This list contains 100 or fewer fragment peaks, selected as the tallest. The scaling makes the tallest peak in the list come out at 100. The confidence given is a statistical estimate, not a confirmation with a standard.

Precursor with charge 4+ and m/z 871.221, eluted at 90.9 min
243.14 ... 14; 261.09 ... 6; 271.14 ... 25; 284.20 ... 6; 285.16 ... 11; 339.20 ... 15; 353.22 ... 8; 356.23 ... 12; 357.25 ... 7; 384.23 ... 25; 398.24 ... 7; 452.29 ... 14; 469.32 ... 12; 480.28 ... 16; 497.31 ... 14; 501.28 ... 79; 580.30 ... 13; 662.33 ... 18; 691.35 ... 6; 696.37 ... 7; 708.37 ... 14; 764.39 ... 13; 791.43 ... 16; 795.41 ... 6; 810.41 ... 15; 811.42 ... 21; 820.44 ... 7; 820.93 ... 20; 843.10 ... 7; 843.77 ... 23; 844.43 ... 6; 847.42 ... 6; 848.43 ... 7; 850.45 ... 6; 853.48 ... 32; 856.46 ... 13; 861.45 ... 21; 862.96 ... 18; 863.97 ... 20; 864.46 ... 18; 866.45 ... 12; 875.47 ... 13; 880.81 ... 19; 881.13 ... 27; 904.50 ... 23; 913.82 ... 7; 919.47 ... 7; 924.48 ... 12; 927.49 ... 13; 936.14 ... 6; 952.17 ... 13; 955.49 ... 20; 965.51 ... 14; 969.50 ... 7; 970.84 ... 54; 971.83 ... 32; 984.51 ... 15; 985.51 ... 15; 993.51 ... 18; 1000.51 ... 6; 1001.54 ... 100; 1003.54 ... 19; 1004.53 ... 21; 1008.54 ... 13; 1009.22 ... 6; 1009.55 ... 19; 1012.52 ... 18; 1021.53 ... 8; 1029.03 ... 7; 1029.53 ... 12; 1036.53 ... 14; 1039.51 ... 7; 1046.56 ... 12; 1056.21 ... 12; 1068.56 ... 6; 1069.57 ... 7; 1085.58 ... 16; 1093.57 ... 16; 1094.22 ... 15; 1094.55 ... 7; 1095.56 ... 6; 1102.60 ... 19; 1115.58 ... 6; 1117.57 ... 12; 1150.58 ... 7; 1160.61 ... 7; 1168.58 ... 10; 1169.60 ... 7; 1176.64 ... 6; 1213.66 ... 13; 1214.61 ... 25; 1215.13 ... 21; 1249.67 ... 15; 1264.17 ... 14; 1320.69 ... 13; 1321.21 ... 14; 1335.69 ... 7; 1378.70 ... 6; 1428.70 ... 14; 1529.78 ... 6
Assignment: (ac)-FRLLGNVLVC(cam)VLAHHFGKEFTPPVQAAYQK
How sure: 99%
Runners-up: nothing close
Mods: acetylation on the N-terminus and carbamidomethylation on C10 | Calculated monoisotopic mass: 3480.8493 Da | Share of listed intensity explained: 39% | Source protein: Hemoglobin subunit beta (HBB, P68871) | Protein positions: 104-133 | Protein's organism: Homo sapiens | Observed mass: 3480.855 Da
Fragment ions:
  1001.54 y9+
  501.28 y9++
  970.84 y26+++
  1214.61 y21++
  384.23 internal-LGNV
  271.14 internal-GNV
  904.50 y8+
  1102.60 y10+
  880.81 y23+++
  662.33 y17+++
  1085.58 y10-NH3+
  985.51 y9-NH3+ 13C
  1249.67 y11+
  984.51 y9-NH3+
  1264.17 y22++
  708.37 y6+
  1320.69 y23++
  580.30 y5+
  1008.54 y27+++
  924.48 y16++
  285.16 internal-LGN
  398.24 internal-LLGN
  843.10 y22+++
  913.82 y24+++
  691.35 y6-NH3+
  1378.70 y12+
  284.20 internal-LLG

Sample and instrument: The sample was sourced from Homo sapiens. The sample: material: lung tissue; clinical group: adjacent non-malignant lung tissue; method: nanoLC-MS/MS, Q Exactive Plus, data-dependent, label-free. Method used for fragmentation: HCD.